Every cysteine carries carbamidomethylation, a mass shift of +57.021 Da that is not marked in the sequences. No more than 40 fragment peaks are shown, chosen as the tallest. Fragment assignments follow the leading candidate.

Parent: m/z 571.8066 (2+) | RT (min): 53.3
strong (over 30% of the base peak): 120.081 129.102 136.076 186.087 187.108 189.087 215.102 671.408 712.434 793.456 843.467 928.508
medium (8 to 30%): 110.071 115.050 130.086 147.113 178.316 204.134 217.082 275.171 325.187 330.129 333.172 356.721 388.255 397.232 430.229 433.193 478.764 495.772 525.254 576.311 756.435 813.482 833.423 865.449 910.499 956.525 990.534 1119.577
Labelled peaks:
- 147.11: y1
- 204.13: y2
- 275.17: y3
- 388.26: y4
- 712.43: y7
- 356.72: y7++
- 813.48: y8
- 928.51: y9
- 215.10: b2
- 330.13: b3
- 129.10: y1-H2O
- 130.09: y1-NH3
- 910.50: y9-H2O
- 187.11: a2
- 325.19: internal-PQV
What it could be:
* DVDTPQVLAGK | very high, 99%
Precursor mass error: +0.7 ppm; Neutral mass: 1141.599 Da; Stretches of unproven order: D1-V2, P5-V7
Apparently also in the isolation window: SEKNPHGDIAIEFSGLRPGEK [z=4] - b2 217.08, y4 430.23, y7 756.44, y8 843.47, y9 990.53, y10 1119.58

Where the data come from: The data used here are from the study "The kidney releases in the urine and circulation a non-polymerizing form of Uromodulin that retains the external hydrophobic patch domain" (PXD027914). Protease used: trypsin. Ion dissociation was performed by HCD.